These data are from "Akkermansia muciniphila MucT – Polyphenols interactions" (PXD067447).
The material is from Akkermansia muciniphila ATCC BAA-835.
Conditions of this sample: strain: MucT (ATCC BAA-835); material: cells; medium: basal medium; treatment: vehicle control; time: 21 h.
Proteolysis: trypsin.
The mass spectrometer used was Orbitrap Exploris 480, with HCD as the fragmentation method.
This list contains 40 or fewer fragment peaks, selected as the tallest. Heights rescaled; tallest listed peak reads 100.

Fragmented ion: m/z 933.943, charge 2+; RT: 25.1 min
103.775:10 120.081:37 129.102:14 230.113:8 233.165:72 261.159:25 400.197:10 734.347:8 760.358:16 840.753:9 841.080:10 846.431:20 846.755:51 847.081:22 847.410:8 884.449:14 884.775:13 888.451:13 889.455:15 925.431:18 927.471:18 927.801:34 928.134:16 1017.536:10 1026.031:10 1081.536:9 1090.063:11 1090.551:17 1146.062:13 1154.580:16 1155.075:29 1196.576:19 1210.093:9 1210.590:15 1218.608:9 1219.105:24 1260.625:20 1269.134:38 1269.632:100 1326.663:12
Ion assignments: 734.35: y(12)^2 | 400.20: b(3) +YVH | 925.43: precursor-17^2 | 120.08: immonium F
Suggested sequence: YVHPDDFARYEEVAR [tentative]
Measured neutral mass: 1865.871 Da